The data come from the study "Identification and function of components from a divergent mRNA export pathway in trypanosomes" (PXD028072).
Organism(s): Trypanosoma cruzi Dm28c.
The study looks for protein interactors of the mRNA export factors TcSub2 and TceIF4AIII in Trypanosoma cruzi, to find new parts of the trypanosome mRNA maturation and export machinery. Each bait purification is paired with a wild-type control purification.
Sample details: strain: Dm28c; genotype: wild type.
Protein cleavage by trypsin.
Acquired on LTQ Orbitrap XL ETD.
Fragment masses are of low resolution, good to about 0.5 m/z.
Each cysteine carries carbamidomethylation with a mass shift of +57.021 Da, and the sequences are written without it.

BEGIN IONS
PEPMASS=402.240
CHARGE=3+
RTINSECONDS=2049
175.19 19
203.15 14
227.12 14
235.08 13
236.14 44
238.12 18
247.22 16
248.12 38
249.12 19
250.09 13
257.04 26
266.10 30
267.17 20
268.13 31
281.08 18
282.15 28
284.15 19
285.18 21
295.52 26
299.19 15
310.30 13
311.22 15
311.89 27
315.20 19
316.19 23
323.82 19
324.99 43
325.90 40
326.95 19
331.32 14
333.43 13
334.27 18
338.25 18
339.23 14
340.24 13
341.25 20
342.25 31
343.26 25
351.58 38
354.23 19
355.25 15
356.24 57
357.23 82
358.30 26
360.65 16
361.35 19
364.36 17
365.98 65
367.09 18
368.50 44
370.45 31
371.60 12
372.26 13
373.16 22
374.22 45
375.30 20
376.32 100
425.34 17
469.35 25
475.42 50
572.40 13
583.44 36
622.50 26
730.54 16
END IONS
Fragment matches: 376.32 y3 +TQK, 475.42 y4 +V, 622.50 y5 +F, 311.89 y5(2+), 425.34 y7(2+) +IN, 285.18 b3 +KGV, 356.24 b4 +A, 469.35 b5 +I, 583.44 b6 +N, 730.54 b7 +F, 365.98 b7(2+), 338.25 b4-18
Proposed sequence: KGVAINFVTQK [99%]
Formula: C55H93N15O15 | Monoisotopic mass: 1203.6976 Da | Bond coverage: 6 of 10 | Neutral mass: 1203.698 Da | Order not shown by the fragments: K1-V3, T9-K11